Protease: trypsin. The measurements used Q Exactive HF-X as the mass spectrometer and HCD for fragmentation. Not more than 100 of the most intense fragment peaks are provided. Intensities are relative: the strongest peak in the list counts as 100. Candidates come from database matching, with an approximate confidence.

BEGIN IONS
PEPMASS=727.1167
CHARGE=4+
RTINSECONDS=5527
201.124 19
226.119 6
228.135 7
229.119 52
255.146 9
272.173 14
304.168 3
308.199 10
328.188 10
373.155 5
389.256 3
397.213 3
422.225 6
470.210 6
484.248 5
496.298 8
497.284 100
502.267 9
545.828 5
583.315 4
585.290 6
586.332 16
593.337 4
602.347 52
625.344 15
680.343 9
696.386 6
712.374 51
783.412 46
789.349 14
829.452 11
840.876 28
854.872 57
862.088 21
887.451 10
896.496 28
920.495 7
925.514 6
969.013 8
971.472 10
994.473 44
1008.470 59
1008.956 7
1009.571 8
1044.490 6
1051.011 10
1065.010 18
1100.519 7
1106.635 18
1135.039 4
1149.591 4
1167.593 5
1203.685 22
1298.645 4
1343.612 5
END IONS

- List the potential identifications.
  VEVPGTFVGPPSM(ox)PSGM(ox)PPLLASQPQPR
Probability: 98%

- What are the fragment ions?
  497.28 -> y4 | 229.12 -> b2 | 602.35 -> y11 2+ | 712.37 -> y6 | 783.41 -> y7 | 896.50 -> y8 | 1203.69 -> y11 | 201.12 -> a2 | 1106.64 -> y10 | 625.34 -> y5 | 272.17 -> y2 | 829.45 -> b8 | 308.20 -> PPL internal | 328.19 -> b3 | 502.27 -> PGTFV internal | 255.15 -> y2-NH3 | 226.12 -> QP internal | 583.32 -> b6 | 1149.59 -> b12-H2O | 593.34 -> y11-H2O 2+ | 304.17 -> FVG internal

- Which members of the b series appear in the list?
  b2, b3, b6 and b8.

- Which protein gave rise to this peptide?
  Sal-like protein 4 (Sall4, Q8BX22), residues 847 to 874.